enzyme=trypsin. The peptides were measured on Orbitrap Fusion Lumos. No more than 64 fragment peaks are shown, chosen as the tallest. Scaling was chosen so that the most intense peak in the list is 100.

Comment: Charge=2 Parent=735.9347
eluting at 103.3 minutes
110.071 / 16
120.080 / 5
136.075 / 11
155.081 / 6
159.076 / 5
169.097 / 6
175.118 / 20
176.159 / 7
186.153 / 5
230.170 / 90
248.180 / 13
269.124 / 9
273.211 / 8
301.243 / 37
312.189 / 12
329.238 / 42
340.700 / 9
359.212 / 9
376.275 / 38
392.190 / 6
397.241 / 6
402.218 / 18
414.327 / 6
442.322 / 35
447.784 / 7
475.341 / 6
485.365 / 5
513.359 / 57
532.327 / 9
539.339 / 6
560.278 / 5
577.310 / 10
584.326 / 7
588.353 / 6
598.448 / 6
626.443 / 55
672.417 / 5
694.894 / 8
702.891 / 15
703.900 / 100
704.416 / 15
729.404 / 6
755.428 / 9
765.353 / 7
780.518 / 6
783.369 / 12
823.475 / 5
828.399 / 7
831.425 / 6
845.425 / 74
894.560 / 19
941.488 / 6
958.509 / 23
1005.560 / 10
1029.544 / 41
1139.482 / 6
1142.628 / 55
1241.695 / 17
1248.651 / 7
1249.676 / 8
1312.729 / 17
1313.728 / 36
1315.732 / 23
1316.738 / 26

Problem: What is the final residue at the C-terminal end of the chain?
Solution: R = arginine.

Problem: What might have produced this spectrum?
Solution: [TMT6plex]-VIALPGNPAYAR [confident]

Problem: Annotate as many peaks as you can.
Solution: 175.118 y1; 577.310 y5; 845.425 y8; 958.509 y9; 1029.544 y10; 1142.628 y11; 329.238 b1; 442.322 b2; 513.359 b3; 626.443 b4; 780.518 b6; 894.560 b7; 392.190 y3-NH3; 560.278 y5-NH3; 828.399 y8-NH3; 941.488 y9-NH3; 301.243 a1; 414.327 a2; 485.365 a3; 598.448 a4; 155.081 int PG; 169.097 int PA; 269.124 int PGN; 136.075 Y immonium; 230.170 intact tag

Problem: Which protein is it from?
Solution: Fucose kinase (FCSK, A0ABI7WAI7), residues 192 to 203.

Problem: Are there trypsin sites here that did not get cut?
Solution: No site was missed.

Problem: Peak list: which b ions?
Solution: b1, b2, b3, b4, b6 and b7.

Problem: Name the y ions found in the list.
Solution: y1, y5, y8, y9, y10 and y11.